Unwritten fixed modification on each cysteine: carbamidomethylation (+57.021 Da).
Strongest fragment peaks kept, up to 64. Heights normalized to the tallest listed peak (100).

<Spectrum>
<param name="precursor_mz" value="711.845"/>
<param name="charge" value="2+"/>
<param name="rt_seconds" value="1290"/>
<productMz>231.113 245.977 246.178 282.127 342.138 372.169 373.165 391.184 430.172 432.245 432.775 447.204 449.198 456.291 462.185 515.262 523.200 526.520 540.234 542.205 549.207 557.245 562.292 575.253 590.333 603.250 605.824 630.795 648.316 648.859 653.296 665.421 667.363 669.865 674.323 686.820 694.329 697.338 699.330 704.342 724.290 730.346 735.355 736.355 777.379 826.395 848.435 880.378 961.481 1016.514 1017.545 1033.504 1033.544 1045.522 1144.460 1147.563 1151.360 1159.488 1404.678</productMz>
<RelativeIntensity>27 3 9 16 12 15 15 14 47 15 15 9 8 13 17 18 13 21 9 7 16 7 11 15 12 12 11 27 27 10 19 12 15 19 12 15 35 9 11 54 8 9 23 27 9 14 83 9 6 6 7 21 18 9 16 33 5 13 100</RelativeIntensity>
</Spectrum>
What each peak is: 246.178 [y2] | 432.245 [y4] | 648.316 [y6] | 735.355 [y7] | 848.435 [y8] | 1033.504 [y10] | 1147.563 [y11] | 447.204 [b4] | 575.253 [b5] | 372.169 [b3-H2O] | 430.172 [b4-NH3] | 557.245 [b5-H2O] | 1159.488 [b11-H2O]
Hits:
#1 QFNGQLSSEDAVK - 0.99
Mods: none | Elemental formula: C60H95N17O23 | Intensity explained: 30% | Cleavages seen: 8 of 12 | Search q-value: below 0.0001 | Organism: Brucella abortus | Measured neutral mass: 1421.675 Da

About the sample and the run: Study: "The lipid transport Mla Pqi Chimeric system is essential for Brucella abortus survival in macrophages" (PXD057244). Sample from Brucella abortus. Conditions of this sample: material: cell lysate; extract: Strep-tag affinity pull-down of MpcA (MagStrep XT beads). Proteins were digested with trypsin. Recorded on timsTOF Pro.